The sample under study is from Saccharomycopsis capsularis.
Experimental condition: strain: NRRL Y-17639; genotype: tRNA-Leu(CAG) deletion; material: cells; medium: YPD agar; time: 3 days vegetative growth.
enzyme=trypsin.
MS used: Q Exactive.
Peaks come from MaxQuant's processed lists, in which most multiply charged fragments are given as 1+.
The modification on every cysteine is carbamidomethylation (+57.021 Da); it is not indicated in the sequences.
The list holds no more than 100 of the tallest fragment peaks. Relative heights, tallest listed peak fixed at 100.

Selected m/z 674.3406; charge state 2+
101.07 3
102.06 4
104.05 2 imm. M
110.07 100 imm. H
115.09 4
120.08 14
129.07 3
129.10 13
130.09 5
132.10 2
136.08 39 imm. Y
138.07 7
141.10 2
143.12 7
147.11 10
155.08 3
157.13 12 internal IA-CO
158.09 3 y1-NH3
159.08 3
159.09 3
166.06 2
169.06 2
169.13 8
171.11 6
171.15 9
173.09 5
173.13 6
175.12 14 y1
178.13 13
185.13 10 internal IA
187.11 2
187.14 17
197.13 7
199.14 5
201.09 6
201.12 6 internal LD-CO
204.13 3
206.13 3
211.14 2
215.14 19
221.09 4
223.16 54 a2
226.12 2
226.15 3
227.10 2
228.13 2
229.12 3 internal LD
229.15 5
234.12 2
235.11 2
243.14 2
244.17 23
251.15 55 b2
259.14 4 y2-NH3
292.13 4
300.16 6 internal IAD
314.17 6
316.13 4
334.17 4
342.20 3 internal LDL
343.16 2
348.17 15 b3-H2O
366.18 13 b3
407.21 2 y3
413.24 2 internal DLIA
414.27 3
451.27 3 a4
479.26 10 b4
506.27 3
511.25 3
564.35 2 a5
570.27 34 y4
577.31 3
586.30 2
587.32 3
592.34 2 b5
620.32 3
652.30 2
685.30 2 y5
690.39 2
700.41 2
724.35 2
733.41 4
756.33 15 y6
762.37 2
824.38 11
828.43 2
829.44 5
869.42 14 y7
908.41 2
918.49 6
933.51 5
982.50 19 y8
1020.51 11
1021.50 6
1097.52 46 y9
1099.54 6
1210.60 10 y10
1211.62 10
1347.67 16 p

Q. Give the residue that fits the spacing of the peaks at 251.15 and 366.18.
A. Spacing 115.03 -> aspartate (D), residue mass 115.03.

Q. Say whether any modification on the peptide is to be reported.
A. No, nothing to report.

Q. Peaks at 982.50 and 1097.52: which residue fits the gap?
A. The gap is 115.02, which matches aspartate (D), residue mass 115.03.

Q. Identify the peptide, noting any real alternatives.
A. HLDLIADYMTR (very high)

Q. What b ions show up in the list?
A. b2, b3, b4 and b5.